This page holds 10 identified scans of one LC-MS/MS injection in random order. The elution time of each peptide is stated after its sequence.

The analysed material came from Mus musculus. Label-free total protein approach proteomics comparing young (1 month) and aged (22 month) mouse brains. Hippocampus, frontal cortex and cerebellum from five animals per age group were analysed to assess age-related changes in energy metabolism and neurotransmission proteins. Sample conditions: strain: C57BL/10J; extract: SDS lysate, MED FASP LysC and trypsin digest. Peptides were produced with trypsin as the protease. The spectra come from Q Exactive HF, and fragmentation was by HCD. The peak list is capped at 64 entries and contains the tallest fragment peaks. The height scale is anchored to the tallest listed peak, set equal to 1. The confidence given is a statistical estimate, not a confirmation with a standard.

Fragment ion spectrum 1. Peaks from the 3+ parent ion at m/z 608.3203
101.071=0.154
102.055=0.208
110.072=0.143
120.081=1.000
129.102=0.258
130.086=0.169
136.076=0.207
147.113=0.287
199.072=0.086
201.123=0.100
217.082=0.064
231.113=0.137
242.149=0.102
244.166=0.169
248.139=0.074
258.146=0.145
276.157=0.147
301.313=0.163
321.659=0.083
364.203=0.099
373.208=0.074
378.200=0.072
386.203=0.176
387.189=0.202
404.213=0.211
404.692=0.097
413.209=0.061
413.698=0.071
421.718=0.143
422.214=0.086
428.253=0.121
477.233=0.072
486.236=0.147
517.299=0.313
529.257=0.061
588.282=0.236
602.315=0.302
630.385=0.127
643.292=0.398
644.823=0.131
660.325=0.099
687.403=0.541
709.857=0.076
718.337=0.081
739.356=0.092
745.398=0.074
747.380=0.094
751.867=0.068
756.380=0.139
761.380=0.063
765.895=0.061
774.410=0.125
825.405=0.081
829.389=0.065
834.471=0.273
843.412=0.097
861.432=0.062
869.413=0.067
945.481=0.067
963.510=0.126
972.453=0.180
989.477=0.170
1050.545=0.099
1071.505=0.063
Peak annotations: y1 +K 147.113, y2 +E 276.157, y3 +Q 404.213, y4 +I 517.299, y5 +L 630.385, y6 +G 687.403, y7 +F 834.471, y8 +E 963.510, y9 +S 1050.545, b5 660.325, b8 +LSE 989.477, b13^2 774.410, y1-H2O 129.102, y1-NH3 130.086, y2-H2O 258.146, y3-H2O 386.203, y3-NH3 387.189, b4-NH3 529.257, b5-NH3 643.292, b5-H2O^2 321.659, b6-NH3 756.380, b6-H2O^2 378.200, b7-NH3 843.412, b7-H2O^2 421.718, b7-NH3^2 422.214, b8-NH3 972.453, b8-H2O^2 486.236, b10-H2O^2 588.282, b11-H2O^2 644.823, b13-NH3^2 765.895, a1 101.071, a2 248.139, prec-H2O^3 602.315, internal SE-H2O 199.072, internal LS 201.123, internal SE 217.082, internal IQ 242.149, internal LSEF 477.233, imm. E 102.055, imm. F 120.081
Call: QFNRNLSEFGLIQEK (confidence 0.99)
tR = 72.0 min

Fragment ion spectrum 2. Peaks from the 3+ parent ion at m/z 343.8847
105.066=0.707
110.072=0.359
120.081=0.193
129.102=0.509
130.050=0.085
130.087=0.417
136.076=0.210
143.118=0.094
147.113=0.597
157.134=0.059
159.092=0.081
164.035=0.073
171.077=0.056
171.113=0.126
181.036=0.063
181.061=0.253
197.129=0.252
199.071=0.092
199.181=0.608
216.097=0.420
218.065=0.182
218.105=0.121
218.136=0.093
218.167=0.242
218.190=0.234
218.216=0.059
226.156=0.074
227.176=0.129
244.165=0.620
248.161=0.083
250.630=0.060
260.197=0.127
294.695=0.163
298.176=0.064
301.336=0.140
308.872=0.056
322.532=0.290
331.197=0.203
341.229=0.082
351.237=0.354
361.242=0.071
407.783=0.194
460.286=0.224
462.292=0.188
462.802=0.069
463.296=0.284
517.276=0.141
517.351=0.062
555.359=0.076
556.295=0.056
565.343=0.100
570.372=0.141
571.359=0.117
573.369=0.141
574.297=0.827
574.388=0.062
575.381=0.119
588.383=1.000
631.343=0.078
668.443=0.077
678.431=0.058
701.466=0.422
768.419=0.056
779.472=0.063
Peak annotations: y1 +K 147.113, y2 +T 248.161, y3 +L 361.242, y4 +R 517.351, y5 +A 588.383, y5^2 294.695, y6 +I 701.466, y6^2 351.237, y7^2 +L 407.783, b2 +SQ 216.097, y1-H2O 129.102, y1-NH3 130.087, y5-H2O 570.372, y5-NH3 571.359, y8-H2O^2 462.802, y8-NH3^2 463.296, b2-NH3 199.071, internal IAR 341.229
Call: SQLIARLTK (confidence 0.99)
tR = 40.9 min

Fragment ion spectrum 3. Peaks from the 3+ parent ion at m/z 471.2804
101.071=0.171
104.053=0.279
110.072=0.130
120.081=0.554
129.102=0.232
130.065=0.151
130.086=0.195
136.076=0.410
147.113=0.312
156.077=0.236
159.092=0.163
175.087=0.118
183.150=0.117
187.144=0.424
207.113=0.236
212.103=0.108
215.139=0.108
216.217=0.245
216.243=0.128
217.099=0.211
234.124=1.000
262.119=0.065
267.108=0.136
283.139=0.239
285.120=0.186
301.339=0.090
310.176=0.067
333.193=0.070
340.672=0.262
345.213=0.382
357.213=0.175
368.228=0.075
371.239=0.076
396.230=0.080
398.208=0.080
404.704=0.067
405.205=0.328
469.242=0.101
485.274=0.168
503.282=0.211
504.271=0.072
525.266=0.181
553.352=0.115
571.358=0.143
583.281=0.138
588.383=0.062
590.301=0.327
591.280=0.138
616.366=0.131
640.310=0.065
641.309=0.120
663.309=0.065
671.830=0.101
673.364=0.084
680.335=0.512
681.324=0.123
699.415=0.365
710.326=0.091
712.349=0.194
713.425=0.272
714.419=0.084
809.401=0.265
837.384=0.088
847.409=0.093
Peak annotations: y1 +K 147.113, y3 +PT 345.213, y5 +GT 503.282, y6 +L 616.366, y7 +P 713.425, y7^2 357.213, b2 +TI 215.139, b3 +R 371.239, b5 +VT 571.358, b6 +Q 699.415, y1-H2O 129.102, y1-NH3 130.086, y5-H2O 485.274, a2 187.144, imm. Q 101.071
Call: TIRVTQPLGTPTK (confidence 0.99)
tR = 45.7 min

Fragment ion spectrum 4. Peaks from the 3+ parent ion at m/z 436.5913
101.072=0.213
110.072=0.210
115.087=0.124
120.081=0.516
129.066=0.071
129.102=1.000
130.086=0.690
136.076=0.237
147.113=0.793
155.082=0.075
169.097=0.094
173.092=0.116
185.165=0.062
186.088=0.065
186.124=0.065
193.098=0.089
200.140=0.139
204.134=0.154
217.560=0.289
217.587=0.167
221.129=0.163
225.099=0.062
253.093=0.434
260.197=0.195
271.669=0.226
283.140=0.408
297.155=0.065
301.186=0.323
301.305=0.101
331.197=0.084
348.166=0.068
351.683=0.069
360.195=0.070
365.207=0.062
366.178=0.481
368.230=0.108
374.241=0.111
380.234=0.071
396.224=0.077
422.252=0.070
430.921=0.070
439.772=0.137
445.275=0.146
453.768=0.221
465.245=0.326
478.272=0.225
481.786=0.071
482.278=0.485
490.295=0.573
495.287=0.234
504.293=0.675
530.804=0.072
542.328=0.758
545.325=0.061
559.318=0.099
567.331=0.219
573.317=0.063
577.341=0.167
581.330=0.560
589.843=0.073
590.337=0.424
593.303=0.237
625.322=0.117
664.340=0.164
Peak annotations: y1 +K 147.113, y2 +G 204.134, y3 +P 301.186, b6^2 380.234, b7^2 +F 453.768, b8^2 +T 504.293, b10^2 +PG 581.330, y1-H2O 129.102, y1-NH3 130.086, y2-H2O 186.124, y10-H2O^2 567.331, b8-H2O^2 495.287, imm. F 120.081
Call: RFVRVTFTPGK (confidence 0.99)
tR = 42.2 min

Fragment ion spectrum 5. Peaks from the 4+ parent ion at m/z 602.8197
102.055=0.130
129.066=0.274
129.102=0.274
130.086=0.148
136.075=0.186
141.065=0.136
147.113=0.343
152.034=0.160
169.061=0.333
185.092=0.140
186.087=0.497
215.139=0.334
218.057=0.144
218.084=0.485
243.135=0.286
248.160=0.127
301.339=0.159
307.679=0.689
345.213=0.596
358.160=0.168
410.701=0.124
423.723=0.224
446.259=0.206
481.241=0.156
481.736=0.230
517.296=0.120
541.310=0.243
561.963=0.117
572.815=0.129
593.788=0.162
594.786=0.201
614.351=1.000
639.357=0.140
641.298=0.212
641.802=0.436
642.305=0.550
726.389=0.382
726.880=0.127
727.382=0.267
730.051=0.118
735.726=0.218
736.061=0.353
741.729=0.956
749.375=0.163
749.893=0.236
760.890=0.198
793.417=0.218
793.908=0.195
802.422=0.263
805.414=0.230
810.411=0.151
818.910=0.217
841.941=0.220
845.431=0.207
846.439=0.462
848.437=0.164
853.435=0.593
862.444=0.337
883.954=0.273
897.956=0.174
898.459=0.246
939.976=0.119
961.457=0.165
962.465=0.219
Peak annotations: y1 +K 147.113, y2 +T 248.160, y3 +P 345.213, y4 +T 446.259, y5 +A 517.296, y6 +P 614.351, y6^2 307.679, y15^2 749.893, y16^2 +S 793.417, y17^2 +P 841.941, y22^3 741.729, b2 +GQ 186.087, b6 639.357, b7 +S 726.389, b14^2 726.880, b17^2 +PSS 862.444, b18^2 +A 897.956, y1-H2O 129.102, y1-NH3 130.086, b2-NH3 169.061, b16-NH3^2 810.411, b17-H2O^2 853.435, internal SP 185.092, internal TI 215.139, internal PRTVS 541.310, b18^2 M+1 898.459
Call: GQPRTVSPSTIRDGPSSAPATPTK (confidence 0.99)
tR = 38.3 min

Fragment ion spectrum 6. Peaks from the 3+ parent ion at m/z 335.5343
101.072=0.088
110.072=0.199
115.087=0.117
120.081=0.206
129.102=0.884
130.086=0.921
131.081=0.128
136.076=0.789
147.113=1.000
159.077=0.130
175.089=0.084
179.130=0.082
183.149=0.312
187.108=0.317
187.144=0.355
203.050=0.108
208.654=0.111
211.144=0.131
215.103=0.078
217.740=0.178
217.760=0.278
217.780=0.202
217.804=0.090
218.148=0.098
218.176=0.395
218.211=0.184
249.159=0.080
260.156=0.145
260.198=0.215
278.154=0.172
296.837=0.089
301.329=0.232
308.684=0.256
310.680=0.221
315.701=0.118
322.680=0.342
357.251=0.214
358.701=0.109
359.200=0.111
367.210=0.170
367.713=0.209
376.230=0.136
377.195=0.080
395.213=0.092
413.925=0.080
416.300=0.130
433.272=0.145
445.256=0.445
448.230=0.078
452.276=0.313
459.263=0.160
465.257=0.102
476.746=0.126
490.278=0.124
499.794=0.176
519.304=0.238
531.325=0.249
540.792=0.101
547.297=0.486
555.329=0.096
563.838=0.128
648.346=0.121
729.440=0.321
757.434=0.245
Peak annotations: y1 +K 147.113, y2 +L 260.198, y3 +P 357.251, y3^2 179.130, y8^2 452.276, b2 +TG 159.077, b6 648.346, y1-H2O 129.102, y1-NH3 130.086, a2 131.081, internal GYR 377.195, internal GYRA 448.230, internal YRAV 490.278, imm. Y 136.076
Call: TGYRAVPLK (confidence 0.99)
tR = 30.9 min

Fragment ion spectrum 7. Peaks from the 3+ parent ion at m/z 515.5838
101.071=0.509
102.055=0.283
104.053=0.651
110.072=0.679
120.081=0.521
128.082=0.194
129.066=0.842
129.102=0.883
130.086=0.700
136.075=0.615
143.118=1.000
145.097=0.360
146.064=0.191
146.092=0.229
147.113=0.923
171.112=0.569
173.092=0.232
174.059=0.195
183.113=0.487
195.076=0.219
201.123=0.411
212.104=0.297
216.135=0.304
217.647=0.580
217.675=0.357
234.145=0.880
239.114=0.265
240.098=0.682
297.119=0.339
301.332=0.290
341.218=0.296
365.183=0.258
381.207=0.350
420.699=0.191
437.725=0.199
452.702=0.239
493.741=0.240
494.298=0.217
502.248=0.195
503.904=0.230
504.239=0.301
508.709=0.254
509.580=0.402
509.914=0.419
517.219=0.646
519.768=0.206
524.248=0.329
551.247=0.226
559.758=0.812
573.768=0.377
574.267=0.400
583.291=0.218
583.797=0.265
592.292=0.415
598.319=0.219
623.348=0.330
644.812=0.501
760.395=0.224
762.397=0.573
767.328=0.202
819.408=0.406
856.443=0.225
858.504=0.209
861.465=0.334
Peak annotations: y1 +K 147.113, y2 +S 234.145, y4 +LF 494.298, y5 +E 623.348, y6 +H 760.395, y7^2 +N 437.725, y8^2 +E 502.248, y9^2 +D 559.758, y11^2 +GL 644.812, y1-H2O 129.102, y1-NH3 130.086, y2-H2O 216.135, y7-H2O 856.443, y9-NH3^2 551.247, b2-H2O 239.114, b2-NH3 240.098, b3-NH3 297.119, b5-H2O 524.248, b7-H2O 767.328, b8-H2O^2 452.702, b9-H2O^2 517.219, b10-H2O^2 573.768, a1 101.071, prec-H2O^3 509.580, prec-NH3^3 509.914, internal GL-CO 143.118, internal GL 171.112, imm. E 102.055, imm. H 110.072, imm. F 120.081, b10-H2O^2 M+1 574.267
Call: QQGLDENHELFSK (confidence 0.99)
tR = 44.9 min

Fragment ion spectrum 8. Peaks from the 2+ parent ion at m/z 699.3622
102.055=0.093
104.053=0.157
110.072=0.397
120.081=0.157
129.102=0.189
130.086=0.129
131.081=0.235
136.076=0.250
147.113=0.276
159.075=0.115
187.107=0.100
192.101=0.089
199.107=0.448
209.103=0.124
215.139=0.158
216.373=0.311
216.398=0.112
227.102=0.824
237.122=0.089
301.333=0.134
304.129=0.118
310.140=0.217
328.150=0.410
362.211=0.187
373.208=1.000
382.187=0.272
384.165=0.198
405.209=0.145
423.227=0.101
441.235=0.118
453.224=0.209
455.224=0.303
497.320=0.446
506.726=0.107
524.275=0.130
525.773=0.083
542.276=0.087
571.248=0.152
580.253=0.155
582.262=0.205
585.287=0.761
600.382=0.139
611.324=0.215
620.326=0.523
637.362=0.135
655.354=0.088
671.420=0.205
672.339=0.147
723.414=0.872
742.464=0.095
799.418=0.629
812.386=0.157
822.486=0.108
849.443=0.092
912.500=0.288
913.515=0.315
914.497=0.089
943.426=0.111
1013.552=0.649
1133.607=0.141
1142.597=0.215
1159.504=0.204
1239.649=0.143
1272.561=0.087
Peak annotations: y1 +K 147.113, y3 +PE 373.208, y5 +PD 585.287, y7 +TL 799.418, y8 +L 912.500, y9 +T 1013.552, y10 +E 1142.597, y11 +P 1239.649, y11^2 620.326, b2 +SA 159.075, y1-H2O 129.102, y1-NH3 130.086, y11-H2O^2 611.324, a2 131.081, internal PDP 310.140, internal PET 328.150, internal PETL 441.235, imm. E 102.055
Call: SAPETLTLPDPEK (confidence 0.99)
tR = 68.0 min

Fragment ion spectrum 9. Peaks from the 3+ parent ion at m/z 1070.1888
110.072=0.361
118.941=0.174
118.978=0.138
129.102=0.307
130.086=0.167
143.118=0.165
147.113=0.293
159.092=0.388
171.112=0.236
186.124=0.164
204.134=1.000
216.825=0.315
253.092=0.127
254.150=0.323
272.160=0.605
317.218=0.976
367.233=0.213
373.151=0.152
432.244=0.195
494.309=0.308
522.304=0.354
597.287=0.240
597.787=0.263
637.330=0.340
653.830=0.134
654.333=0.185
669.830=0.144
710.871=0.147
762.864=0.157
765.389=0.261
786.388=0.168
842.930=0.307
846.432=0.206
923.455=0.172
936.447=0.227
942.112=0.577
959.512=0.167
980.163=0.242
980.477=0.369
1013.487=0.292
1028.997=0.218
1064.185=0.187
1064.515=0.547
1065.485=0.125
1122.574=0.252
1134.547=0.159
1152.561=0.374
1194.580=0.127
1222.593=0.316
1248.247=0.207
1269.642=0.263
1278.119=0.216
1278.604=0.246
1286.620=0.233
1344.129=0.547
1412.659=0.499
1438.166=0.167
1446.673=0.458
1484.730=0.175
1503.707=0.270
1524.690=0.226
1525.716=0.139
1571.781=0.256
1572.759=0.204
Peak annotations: y1 +K 147.113, y2 +G 204.134, y3 +I 317.218, y4 +D 432.244, y7 +REE 846.432, y8 +L 959.512, y9 +Y 1122.574, y10 +F 1269.642, y12 +SQ 1484.730, y13 +S 1571.781, y13^2 786.388, y14^2 +L 842.930, y17^2 +WAD 1028.997, y21^2 1222.593, y22^2 +Q 1286.620, y23^2 +D 1344.129, y24^2 +H 1412.659, y26^3 +TL 1013.487, b2 +AV 171.112, b3 +T 272.160, b5 +LH 522.304, b6 +D 637.330, b7 +Q 765.389, b9 +GT 923.455, b11 +TQ 1152.561, b12^2 +W 669.830, b14 +AD 1524.690, b14^2 762.864, b25^2 1446.673, y1-H2O 129.102, y1-NH3 130.086, y2-H2O 186.124, y22-NH3^2 1278.119, b3-H2O 254.150, b4-H2O 367.233, b11-H2O 1134.547, b25-NH3^2 1438.166, a2 143.118, a5 494.309, prec-H2O^3 1064.185, prec-NH3^3 1064.515, internal HD 253.092, internal WAD 373.151, imm. H 110.072, imm. W 159.092
Call: AVTLHDQGTTQWADLSSQFYLREEDIGK (confidence 0.99)
tR = 91.5 min

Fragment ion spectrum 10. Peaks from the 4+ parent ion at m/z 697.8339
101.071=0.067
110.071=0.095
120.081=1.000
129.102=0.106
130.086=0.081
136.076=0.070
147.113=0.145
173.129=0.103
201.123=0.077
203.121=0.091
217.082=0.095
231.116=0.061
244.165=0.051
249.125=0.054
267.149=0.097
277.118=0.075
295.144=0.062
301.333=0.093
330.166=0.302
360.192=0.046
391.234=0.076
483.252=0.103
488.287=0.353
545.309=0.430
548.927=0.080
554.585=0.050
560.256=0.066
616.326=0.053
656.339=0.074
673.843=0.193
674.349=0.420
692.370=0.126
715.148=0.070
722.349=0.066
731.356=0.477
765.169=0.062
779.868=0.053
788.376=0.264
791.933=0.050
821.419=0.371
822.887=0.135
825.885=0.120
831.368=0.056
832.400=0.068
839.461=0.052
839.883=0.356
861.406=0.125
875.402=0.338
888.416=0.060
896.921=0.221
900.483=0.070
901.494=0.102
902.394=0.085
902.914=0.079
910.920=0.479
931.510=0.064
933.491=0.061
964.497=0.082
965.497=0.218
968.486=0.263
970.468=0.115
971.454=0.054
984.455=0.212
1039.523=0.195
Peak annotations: y1 +K 147.113, y3 +PF 391.234, y4 +P 488.287, y5 +G 545.309, y6 +E 674.349, y7 +F 821.419, y8 +F 968.486, y9 +A 1039.523, b11^2 616.326, b12^2 +D 673.843, b13^2 +D 731.356, b14^2 +N 788.376, b15^2 +C 839.883, b15^3 560.256, b16^2 +A 875.402, b17^2 +A 910.920, b18^2 +F 984.455, y1-H2O 129.102, y1-NH3 130.086, y6-H2O 656.339, b13-H2O^2 722.349, b14-NH3^2 779.868, b15-NH3^2 831.368, a1 101.071, internal FE-CO 249.125, internal FF-CO 267.149, internal FE 277.118, internal FF 295.144, imm. F 120.081, imm. Y 136.076
Call: QTRPYRLATGSDDNCAAFFEGPPFK (confidence 0.99)
tR = 83.4 min